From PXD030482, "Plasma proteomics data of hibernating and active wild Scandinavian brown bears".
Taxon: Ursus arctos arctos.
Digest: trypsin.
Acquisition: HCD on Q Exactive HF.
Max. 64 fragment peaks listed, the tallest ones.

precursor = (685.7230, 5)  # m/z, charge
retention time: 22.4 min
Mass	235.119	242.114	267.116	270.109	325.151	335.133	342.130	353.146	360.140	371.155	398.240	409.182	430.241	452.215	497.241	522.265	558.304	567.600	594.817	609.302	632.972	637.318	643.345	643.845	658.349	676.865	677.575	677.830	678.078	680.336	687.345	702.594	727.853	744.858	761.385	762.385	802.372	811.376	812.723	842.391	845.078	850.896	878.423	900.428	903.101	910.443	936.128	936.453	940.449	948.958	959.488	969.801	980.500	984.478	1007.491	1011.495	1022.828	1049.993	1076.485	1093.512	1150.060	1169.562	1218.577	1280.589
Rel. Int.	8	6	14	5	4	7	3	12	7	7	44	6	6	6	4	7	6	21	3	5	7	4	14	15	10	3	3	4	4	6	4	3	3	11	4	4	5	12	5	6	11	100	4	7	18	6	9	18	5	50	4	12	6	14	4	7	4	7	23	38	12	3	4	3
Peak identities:
m/z 430.24: y4
m/z 558.30: y5
m/z 687.35: y6
m/z 959.49: y9
m/z 680.34: y12(2+)
m/z 744.86: y13(2+)
m/z 802.37: y14(2+)
m/z 850.90: y15(2+)
m/z 567.60: y15(3+)
m/z 900.43: y16(2+)
m/z 948.96: y17(2+)
m/z 632.97: y17(3+)
m/z 984.48: y18(2+)
m/z 1049.99: y19(2+)
m/z 1093.51: y20(2+)
m/z 1150.06: y21(2+)
m/z 1218.58: y22(2+)
m/z 812.72: y22(3+)
m/z 845.08: y23(3+)
m/z 903.10: y25(3+)
m/z 936.13: y26(3+)
m/z 969.80: y27(3+)
m/z 360.14: b3
m/z 842.39: y15-NH3(2+)
m/z 940.45: y17-NH3(2+)
m/z 342.13: b3-H2O
m/z 235.12: internal PH
m/z 409.18: internal SSPH
m/z 637.32: internal PHISMA
Candidate peptides:
#1 TEEGTTVSSPHISMAPVPDEERDSGKEQGPTR (99%)
PTMs: none; Error: -1.8 ppm; Matched intensity: 59%; Backbone bonds with an ion: 20 of 31; Observed mass: 3423.579 Da; Order not fixed by the main ion series: T1-E3, G4-T5, E21-D23, S24-K26, G29-R32